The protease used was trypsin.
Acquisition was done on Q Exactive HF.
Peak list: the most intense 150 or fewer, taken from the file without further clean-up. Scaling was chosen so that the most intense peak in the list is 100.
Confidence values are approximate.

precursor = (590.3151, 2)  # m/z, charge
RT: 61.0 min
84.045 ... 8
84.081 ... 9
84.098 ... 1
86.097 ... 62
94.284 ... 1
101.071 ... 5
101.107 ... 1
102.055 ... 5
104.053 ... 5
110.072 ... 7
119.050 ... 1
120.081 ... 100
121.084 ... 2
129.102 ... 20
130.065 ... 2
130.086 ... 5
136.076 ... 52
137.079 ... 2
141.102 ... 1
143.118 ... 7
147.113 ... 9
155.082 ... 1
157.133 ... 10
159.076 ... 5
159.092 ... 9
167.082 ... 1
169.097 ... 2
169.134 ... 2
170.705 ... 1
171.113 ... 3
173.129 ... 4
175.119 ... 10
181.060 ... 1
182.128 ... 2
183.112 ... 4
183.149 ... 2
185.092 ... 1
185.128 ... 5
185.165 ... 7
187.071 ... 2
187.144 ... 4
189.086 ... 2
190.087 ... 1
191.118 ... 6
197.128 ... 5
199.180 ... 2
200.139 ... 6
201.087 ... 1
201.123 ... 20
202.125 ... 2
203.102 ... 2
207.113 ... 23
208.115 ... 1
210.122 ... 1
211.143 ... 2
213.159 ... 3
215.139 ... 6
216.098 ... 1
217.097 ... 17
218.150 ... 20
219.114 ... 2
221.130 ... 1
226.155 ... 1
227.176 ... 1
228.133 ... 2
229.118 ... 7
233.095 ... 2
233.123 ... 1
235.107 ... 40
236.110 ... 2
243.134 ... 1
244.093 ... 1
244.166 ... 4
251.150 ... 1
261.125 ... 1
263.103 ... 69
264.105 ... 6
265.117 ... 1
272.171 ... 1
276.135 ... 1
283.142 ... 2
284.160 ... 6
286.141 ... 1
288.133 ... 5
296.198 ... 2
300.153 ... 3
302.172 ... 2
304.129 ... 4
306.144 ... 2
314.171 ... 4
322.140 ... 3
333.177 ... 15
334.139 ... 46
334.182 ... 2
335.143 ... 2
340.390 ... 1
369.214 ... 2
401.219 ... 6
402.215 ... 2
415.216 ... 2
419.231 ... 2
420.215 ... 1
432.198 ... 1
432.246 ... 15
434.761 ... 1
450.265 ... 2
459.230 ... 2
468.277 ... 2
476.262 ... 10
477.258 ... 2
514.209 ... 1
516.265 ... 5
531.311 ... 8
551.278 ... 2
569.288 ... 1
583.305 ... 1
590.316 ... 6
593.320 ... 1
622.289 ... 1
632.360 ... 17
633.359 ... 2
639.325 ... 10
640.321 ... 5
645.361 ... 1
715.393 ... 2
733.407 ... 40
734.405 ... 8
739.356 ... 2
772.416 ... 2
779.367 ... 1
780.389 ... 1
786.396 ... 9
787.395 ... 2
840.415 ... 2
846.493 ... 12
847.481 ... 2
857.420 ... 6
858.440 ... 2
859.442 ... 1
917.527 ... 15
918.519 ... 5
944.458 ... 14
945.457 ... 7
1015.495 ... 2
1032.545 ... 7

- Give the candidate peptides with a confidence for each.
  FDALTTVVDAK, 0.99

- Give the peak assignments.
  imm(F) (120.081), b2 (263.103), imm(L/I) (86.097), b3 (334.139), a2 (235.107), y7 (733.407), y2 (218.150), y1-H2O (129.102), y2-NH3 (201.123), y6 (632.360), y3 (333.177), y4 (432.246), y9 (917.527), b9-H2O (944.458), y8 (846.493), internal-AL-CO (157.133), y1 (147.113), imm(K-NH3) (84.081), y7 iso1 (734.405), y5 (531.311), y10 (1032.545), b9-H2O iso1 (945.457), internal-TTV-H2O (284.160), y2-H2O (200.139), b2 iso1 (264.105), internal-LT (215.139), prec 2+ (590.316), y1-NH3 (130.086), internal-LT-H2O (197.128), internal-AL (185.128), internal-DA-CO (159.076), internal-LT-CO (187.144), internal-VVD (314.171), internal-DAL (300.153), imm(F) iso1 (121.084), b3 iso1 (335.143), a2 iso1 (236.110), y9-H2O 2+ (450.265), y3 iso1 (334.182), y4-NH3 (415.216), internal-DA (187.071), a3 (306.144), b10-H2O (1015.495), y2-NH3 iso1 (202.125), internal-TT (203.102), y6 iso1 (633.359), internal-TTV (302.172), y7-H2O (715.393), internal-TT-H2O (185.092), internal-VDA (286.141), imm(K) (101.107)

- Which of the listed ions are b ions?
  b2 and b3.

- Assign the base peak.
  That peak, m/z 120.081, is imm(F): the immonium ion of phenylalanine.

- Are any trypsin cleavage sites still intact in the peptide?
  Count: 0.

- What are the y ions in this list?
  y1, y2, y3, y4, y5, y6, y7, y8, y9 and y10.